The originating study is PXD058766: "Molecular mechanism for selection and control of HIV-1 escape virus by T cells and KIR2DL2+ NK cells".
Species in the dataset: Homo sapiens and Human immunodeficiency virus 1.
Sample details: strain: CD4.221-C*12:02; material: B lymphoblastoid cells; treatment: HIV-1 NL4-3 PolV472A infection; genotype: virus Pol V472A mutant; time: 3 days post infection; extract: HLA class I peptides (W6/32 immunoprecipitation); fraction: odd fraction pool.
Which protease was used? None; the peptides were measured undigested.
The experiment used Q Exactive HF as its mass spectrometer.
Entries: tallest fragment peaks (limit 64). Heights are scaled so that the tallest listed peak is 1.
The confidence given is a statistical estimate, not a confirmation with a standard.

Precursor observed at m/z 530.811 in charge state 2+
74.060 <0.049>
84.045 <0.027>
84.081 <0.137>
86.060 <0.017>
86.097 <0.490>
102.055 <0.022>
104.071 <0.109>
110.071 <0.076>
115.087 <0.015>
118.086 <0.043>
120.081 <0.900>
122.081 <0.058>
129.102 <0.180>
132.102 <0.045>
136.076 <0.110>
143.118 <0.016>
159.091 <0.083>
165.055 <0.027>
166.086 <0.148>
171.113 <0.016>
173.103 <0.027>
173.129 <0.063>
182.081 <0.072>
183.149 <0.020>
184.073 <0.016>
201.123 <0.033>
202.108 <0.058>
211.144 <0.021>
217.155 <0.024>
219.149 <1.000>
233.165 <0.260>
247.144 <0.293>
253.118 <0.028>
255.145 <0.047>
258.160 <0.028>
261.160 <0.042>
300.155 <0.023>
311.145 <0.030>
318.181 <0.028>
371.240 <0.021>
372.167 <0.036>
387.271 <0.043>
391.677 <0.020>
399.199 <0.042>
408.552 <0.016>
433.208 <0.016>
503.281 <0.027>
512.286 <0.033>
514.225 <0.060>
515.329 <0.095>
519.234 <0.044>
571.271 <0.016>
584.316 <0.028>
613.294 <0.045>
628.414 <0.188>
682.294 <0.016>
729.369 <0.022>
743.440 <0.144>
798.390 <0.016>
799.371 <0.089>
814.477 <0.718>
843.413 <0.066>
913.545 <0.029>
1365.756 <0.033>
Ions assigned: {"y1": 132.102, "y3": 387.271, "y4": 515.329, "y5": 628.414, "y6": 743.440, "y7": 814.477, "y8": 913.545, "b2": 247.144, "b3": 318.181, "b4": 433.208, "a2": 219.149, "int. VA-CO": 143.118, "int. VA": 171.113, "int. ADL": 300.155, "Q-NH3 immonium": 84.045, "L/I immonium": 86.097, "F immonium": 120.081}
Best candidate: FVADLQRVI 0.99
PTMs: none
Molecular formula: C49H81N13O13
Theoretical neutral mass: 1059.6077 Da
Matched intensity: 62%
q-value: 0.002
Protein match: Histone acetyltransferase KAT2A (KAT2A, Q92830)
Observed mass: 1059.607 Da
Another precursor seems to contribute: FIWVDGSHV (2+, m/z 530.27): y1 118.086, y2 255.145, b2 261.160, y4 399.199, y5 514.225, y6 613.294, y7 799.371